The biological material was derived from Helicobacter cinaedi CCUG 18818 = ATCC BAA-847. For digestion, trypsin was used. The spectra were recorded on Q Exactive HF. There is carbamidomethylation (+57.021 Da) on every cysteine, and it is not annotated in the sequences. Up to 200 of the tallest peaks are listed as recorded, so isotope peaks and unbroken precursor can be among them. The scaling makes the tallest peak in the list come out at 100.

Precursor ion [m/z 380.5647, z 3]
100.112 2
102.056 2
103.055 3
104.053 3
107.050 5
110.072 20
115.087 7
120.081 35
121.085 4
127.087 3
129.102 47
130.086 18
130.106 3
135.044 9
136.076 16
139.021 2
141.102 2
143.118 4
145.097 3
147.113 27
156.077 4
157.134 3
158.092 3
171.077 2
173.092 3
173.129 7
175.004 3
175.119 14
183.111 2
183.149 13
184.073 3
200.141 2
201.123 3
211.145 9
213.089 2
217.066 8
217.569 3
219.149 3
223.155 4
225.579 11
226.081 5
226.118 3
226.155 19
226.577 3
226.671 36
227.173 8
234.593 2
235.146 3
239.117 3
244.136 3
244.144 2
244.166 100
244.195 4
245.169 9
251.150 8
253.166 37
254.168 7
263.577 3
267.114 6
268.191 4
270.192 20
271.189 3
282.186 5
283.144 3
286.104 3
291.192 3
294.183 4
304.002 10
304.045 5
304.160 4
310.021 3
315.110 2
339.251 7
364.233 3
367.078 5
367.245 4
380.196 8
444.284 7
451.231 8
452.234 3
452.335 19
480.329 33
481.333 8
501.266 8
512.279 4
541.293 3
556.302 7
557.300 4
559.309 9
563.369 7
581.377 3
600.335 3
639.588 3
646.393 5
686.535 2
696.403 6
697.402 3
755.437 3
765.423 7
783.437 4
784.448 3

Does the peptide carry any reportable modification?
No modification to report.

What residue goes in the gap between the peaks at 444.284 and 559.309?
The spacing comes out at 115.025. That corresponds to aspartate (D), residue mass 115.027.

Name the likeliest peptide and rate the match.
LRPLTDSIPK
Probability correct: 99%

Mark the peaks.
127.087 [b2-NH3++] | 129.102 [y1-H2O] | 130.086 [y1-NH3] | 130.106 [y1-H2O 13C] | 147.113 [y1] | 173.129 [internal-SI-CO] | 175.119 [b3-H2O++] | 183.111 [internal-SI-H2O] | 183.149 [internal-PL-CO] | 201.123 [internal-SI] | 211.145 [internal-PL] | 226.155 [y2-H2O] | 244.166 [y2] | 245.169 [y2 13C] | 253.166 [b2-NH3] | 254.168 [b2-NH3 13C] | 270.192 [b2] | 282.186 [b5-H2O++] | 291.192 [b5++] | 339.251 [a3] | 367.245 [b3] | 444.284 [y4] | 452.335 [a4] | 480.329 [b4] | 481.333 [b4 13C] | 541.293 [y5-H2O] | 559.309 [y5] | 563.369 [b5-H2O] | 581.377 [b5] | 696.403 [b6] | 697.402 [b6 13C] | 755.437 [y7-H2O] | 765.423 [b7-H2O] | 783.437 [b7]

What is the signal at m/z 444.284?
Peak at m/z 444.284, assigned y4: the last 4 residues (SIPK), charge 1+.